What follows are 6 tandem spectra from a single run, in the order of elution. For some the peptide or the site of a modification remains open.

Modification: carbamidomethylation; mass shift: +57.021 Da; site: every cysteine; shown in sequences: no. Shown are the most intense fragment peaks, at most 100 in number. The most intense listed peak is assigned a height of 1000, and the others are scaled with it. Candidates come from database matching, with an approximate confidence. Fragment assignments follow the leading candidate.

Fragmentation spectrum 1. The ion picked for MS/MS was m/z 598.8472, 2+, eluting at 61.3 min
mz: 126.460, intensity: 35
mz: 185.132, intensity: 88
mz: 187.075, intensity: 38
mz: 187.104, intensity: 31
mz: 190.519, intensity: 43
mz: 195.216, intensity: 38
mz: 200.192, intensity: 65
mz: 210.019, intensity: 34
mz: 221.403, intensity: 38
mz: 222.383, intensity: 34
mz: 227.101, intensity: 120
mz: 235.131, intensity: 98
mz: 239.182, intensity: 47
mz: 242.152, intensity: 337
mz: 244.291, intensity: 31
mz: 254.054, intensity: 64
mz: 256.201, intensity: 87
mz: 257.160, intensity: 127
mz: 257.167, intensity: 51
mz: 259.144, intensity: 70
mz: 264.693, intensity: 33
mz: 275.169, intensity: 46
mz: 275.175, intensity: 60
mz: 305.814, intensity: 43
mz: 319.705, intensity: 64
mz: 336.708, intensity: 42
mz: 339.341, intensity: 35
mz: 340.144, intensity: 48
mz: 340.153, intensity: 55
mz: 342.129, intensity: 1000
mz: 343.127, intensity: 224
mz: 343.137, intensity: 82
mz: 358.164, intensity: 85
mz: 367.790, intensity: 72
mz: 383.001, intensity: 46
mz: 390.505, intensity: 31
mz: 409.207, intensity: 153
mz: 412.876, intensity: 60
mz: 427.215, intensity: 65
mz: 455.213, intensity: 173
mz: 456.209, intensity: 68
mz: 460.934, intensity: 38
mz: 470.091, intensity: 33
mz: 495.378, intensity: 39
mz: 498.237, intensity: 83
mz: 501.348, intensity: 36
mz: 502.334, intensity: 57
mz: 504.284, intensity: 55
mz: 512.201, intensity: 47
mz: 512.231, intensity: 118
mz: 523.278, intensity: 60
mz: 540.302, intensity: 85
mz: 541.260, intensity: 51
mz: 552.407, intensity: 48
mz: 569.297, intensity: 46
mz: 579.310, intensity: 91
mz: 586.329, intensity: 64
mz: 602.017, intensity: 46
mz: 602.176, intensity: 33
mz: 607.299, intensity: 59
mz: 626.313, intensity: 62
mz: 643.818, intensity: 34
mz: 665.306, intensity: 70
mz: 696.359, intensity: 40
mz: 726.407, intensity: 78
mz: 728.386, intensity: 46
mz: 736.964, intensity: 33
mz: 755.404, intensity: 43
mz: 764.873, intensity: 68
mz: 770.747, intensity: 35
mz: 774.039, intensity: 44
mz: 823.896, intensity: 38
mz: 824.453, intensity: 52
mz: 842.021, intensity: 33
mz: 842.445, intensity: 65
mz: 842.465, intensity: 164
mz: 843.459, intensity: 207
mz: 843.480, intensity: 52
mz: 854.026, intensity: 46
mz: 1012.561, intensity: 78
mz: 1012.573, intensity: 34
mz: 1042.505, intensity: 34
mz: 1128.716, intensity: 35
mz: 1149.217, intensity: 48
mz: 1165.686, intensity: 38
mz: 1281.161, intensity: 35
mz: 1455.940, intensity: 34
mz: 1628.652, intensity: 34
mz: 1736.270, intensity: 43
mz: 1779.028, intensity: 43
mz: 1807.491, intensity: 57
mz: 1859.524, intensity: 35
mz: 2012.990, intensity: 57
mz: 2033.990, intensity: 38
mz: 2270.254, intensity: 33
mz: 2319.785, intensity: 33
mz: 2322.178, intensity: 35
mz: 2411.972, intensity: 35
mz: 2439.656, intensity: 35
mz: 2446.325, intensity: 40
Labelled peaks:
185.132,b2
242.152,b3
257.160,y2-H2O
275.169,y2
501.348,y4
696.359,b7
728.386,y6-NH3
824.453,y7-H2O
842.465,y7
1012.573,y9
Leading candidate: AIGLPEDLIQK, medium

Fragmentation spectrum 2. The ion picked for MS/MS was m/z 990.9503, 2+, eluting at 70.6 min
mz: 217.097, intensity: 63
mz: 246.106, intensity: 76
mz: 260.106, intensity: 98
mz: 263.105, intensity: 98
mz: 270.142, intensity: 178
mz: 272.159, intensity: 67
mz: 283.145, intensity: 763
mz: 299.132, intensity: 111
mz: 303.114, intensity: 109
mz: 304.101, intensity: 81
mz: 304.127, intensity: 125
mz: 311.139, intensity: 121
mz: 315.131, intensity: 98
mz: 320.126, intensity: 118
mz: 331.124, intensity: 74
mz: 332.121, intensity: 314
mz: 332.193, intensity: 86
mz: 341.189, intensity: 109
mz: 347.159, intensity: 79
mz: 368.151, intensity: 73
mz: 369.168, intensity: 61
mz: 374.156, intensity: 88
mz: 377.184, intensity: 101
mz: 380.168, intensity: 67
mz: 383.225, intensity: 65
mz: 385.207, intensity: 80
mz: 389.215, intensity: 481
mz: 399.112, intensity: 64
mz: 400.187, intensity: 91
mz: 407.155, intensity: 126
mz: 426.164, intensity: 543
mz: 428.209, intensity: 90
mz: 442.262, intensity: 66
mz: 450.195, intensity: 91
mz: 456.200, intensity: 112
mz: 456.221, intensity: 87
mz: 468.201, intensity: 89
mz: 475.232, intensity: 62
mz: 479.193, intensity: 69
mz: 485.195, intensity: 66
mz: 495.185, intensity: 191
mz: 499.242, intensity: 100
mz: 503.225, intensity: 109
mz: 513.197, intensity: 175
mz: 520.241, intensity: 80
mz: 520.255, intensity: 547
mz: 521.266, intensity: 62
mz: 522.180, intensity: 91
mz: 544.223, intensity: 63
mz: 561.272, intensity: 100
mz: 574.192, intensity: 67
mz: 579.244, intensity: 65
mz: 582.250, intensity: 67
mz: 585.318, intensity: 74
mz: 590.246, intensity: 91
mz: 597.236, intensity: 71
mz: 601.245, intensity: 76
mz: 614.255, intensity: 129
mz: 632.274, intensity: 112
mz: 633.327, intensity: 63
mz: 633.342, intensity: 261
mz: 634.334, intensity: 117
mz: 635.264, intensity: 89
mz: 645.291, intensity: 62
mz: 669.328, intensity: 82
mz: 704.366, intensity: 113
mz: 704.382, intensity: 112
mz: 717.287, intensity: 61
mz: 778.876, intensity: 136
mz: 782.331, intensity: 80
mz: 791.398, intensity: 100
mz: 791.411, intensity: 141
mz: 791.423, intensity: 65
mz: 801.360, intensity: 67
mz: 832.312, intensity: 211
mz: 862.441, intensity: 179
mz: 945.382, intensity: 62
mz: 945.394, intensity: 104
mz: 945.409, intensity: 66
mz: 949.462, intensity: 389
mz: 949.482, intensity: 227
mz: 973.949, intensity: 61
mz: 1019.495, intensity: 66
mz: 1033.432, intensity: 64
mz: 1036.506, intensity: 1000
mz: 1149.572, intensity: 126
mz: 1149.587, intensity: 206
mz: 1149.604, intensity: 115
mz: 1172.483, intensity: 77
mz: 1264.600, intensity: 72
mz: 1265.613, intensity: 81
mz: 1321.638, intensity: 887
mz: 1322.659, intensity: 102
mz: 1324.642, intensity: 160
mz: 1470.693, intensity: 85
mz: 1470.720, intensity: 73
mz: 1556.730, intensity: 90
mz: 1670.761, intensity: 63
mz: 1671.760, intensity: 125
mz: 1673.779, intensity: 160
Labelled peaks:
246.106,internal SSA
272.159,internal SAI
283.145,a2
303.114,internal MGN
311.139,b2
320.126,internal FGD
332.193,y3
389.215,y4
407.155,internal DSFG
426.164,b3
495.185,b4-H2O
503.225,y5-NH3
513.197,b4
520.255,y5
633.342,y6
704.382,y7
717.287,b6
791.411,y8
832.312,b7
862.441,y9
945.394,b8
949.482,y10
1019.495,y11-NH3
1036.506,y11
1149.587,y12
1172.483,b11-H2O
1264.600,y13
1265.613,y13 M+1
1321.638,y14
1670.761,y17
1671.760,y17 M+1
Leading candidate: YFDSFGDLSSASAIMGNAK, high
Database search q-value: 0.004

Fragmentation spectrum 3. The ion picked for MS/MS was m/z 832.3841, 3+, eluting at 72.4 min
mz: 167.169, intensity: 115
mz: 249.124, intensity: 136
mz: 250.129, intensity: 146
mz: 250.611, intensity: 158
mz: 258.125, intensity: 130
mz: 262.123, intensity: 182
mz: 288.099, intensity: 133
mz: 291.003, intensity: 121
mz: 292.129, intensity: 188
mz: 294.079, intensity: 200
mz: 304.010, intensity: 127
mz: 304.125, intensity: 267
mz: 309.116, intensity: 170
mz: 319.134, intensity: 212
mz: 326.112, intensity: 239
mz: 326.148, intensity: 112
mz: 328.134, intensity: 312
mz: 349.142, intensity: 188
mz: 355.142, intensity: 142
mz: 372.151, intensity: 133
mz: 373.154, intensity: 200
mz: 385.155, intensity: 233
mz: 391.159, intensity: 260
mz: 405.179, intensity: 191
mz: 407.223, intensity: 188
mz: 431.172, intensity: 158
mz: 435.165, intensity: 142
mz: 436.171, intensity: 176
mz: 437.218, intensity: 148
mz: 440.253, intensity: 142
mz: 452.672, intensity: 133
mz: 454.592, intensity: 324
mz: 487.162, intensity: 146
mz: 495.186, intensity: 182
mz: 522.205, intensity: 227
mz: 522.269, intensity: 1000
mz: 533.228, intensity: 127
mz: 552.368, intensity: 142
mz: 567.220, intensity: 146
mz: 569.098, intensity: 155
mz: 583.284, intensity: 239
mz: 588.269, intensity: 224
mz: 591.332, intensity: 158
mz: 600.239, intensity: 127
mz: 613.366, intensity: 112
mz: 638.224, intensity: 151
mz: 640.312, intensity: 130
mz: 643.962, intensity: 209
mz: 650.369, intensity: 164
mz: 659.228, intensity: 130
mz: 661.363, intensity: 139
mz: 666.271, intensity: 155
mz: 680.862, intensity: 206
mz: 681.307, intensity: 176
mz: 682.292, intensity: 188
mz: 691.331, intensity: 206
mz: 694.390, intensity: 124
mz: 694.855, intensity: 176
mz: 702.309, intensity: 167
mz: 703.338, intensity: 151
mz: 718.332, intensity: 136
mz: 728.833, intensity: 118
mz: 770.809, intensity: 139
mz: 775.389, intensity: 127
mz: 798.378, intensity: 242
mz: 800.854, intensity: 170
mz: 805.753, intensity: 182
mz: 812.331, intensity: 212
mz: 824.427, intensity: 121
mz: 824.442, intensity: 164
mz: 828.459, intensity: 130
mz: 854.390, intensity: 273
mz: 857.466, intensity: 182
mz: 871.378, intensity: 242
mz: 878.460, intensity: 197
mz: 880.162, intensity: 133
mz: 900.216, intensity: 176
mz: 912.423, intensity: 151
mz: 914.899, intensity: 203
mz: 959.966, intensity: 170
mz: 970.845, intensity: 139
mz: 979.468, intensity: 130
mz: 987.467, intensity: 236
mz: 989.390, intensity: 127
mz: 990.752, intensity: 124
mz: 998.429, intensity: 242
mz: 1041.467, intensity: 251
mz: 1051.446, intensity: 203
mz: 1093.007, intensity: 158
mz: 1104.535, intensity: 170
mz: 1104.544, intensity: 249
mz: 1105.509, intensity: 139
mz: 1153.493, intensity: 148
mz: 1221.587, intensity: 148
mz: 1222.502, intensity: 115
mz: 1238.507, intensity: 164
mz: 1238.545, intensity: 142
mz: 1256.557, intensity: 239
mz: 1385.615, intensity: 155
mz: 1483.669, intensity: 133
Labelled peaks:
288.099,b2
435.165,b3
522.205,b4
522.269,y4
798.378,y6
912.423,y7
987.467,y16 2+
998.429,b8
1041.467,y8
1104.535,y18 2+
1238.545,y10-H2O
1256.557,y10
Leading candidate: (ac)-MNFSGKYQLQSQENFEPFMK, fairly high
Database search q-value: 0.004

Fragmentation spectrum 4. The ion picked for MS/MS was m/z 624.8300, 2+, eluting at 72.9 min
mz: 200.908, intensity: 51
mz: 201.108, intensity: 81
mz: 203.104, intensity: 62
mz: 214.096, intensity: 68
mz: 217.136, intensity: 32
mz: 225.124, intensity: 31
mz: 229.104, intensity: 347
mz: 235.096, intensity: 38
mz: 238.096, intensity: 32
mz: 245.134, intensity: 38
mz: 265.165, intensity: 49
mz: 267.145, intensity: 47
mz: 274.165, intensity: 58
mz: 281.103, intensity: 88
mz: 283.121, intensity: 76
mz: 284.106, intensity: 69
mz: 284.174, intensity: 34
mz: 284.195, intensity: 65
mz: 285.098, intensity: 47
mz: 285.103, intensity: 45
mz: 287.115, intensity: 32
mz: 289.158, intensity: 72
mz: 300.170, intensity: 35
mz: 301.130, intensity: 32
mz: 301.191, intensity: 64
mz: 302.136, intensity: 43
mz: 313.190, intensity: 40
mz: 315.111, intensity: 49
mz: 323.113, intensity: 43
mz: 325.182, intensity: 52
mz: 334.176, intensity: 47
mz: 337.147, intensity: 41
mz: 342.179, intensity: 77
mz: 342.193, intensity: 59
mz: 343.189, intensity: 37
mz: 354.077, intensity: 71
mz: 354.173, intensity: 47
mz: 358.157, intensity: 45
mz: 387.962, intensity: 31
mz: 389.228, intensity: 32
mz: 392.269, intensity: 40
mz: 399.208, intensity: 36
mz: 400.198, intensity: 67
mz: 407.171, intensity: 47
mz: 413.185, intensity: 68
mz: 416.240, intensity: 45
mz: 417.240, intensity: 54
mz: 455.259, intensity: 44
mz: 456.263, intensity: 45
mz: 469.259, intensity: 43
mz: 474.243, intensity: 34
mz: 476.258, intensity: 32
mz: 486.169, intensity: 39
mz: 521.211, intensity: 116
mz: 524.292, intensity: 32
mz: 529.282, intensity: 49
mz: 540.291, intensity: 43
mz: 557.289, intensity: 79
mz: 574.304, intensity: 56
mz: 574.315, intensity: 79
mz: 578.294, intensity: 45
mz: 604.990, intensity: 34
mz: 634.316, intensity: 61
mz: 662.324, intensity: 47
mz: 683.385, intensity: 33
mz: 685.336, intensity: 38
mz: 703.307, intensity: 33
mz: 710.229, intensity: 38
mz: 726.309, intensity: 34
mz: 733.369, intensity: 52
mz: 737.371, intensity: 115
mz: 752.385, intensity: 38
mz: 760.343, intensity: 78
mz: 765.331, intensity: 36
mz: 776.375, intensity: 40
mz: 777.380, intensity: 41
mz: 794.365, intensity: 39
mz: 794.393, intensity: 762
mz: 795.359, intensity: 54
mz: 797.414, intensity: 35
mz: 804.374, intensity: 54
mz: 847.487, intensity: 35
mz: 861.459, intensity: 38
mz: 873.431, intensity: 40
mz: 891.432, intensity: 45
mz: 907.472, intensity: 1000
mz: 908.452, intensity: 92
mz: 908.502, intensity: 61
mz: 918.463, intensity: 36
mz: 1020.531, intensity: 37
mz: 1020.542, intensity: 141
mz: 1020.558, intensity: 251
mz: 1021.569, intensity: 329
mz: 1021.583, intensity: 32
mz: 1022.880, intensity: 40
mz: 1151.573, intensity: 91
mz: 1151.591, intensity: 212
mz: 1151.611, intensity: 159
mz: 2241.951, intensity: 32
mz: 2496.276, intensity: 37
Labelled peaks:
201.108,a2
229.104,b2
284.195,internal ILG
334.176,internal LGY
342.179,b3
400.198,internal WNV
407.171,internal GYW
521.211,internal GYWN
557.289,y4-NH3
574.315,y4
737.371,y5
777.380,y6-NH3
794.393,y6
907.472,y7
1020.558,y8
1151.611,y9
Leading candidate: PMILGYWNVR, fairly high
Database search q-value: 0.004

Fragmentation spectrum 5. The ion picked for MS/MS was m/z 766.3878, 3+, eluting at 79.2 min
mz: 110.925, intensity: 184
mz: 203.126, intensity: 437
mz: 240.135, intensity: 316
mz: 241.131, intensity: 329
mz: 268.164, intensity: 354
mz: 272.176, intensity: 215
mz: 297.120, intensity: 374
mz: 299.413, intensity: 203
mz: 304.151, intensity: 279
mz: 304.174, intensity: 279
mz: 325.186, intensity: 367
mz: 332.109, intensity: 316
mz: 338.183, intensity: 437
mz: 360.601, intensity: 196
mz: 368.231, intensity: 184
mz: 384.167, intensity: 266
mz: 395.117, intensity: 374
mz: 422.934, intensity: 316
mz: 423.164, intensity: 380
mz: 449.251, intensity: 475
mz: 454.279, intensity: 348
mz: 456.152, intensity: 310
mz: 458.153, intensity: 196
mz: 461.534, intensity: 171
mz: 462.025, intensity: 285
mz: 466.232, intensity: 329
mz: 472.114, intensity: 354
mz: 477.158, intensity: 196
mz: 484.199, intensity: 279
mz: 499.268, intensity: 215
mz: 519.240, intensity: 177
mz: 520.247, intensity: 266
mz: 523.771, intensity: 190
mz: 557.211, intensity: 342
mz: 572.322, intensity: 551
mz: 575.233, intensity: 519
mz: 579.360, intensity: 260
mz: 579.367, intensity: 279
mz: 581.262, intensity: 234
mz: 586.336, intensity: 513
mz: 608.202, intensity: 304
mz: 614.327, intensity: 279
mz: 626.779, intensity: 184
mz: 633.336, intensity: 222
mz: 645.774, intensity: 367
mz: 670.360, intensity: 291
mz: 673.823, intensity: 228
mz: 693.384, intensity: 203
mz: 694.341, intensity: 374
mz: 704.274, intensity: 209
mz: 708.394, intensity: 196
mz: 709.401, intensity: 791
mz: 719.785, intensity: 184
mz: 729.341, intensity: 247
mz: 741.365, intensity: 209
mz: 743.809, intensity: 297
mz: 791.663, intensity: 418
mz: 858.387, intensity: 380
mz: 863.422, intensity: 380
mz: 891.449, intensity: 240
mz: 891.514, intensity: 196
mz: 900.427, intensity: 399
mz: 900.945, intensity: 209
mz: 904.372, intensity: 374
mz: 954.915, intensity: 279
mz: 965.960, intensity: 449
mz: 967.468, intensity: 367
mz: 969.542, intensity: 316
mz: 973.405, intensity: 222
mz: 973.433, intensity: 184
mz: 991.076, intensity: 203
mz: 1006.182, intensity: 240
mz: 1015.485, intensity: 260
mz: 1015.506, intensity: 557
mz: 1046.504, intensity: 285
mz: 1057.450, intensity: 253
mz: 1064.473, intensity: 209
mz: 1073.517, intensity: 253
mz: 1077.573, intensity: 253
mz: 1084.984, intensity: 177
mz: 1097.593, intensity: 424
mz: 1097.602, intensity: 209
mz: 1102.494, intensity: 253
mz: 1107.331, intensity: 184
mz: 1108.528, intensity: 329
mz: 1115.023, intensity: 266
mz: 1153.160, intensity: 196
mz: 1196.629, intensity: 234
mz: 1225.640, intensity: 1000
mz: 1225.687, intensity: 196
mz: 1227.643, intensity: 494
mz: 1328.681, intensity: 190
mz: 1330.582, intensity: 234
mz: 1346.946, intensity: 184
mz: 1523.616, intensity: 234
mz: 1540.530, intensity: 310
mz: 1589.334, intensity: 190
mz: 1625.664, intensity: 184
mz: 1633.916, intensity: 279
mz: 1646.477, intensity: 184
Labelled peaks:
268.164,b3
449.251,y3-NH3
579.360,y4
708.394,y5
858.387,b9
863.422,y14-NH3 2+
891.449,y15-H2O 2+
900.427,y15 2+
965.960,y16 2+
973.433,b10
1015.506,y17 2+
1097.602,y8
1225.640,y9
Leading candidate: APVVMGSSEDVQEFLEIYRK, fairly high
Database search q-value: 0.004

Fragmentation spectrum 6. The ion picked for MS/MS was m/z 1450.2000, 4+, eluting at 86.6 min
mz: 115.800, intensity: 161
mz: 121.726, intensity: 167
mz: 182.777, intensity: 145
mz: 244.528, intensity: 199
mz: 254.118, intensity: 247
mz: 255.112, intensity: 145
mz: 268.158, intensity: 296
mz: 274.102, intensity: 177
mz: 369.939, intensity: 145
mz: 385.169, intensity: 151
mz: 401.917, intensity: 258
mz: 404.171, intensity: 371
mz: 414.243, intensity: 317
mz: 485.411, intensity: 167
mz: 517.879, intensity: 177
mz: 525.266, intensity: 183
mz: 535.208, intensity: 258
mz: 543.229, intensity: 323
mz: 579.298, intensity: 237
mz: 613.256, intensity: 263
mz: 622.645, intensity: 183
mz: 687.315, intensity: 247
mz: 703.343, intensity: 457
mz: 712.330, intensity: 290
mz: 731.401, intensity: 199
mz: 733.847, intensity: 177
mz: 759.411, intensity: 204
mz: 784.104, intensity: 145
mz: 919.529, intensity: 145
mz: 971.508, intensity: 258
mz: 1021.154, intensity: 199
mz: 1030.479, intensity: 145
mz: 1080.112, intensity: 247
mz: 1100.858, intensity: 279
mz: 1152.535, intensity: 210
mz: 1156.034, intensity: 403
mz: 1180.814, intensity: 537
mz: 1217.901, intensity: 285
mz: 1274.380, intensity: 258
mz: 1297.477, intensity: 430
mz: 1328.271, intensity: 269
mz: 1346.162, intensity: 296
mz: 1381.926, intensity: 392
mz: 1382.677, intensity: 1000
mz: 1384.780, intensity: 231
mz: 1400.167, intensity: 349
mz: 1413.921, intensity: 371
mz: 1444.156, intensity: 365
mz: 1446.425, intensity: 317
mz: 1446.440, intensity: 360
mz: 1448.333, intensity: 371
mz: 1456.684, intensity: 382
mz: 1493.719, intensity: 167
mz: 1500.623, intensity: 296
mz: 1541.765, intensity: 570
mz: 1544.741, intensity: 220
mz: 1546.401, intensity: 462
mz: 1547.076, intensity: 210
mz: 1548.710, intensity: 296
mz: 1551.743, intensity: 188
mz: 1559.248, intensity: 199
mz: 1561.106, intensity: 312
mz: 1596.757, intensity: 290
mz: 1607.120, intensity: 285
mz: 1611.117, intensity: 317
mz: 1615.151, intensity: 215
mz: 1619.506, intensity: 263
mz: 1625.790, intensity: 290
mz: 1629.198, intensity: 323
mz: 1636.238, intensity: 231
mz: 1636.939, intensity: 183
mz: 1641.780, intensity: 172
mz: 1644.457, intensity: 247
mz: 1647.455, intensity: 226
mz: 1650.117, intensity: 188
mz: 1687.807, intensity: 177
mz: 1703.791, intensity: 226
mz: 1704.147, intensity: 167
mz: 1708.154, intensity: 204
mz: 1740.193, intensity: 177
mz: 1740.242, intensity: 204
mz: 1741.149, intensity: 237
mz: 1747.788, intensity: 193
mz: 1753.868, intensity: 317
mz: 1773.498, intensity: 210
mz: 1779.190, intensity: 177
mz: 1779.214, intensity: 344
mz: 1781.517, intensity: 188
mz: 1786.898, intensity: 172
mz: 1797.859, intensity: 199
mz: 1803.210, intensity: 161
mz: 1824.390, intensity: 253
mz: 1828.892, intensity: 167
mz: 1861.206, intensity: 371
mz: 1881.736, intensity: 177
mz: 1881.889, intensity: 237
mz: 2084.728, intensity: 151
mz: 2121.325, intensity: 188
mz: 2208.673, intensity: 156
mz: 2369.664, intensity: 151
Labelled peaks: no ion series assigned
Leading candidate: not identified

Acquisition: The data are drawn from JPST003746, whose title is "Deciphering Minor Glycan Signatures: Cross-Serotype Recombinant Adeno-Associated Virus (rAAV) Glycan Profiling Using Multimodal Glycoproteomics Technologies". The study profiles minor glycan signatures in recombinant adeno-associated virus preparations across serotypes using lectin microarrays and LC-MS/MS glycoproteomics. Runs compare Urtica dioica lectin (UDA) single-step protein-level enrichment with UDA protein/glycopeptide dual enrichment around Asp-N digestion, on vectors of different serotypes including empty capsids. Experimental condition: organism: adeno-associated virus (recombinant vector); strain: AAV serotype 9; material: purified recombinant AAV vector preparation. The instrument was timsTOF fleX MALDI-2.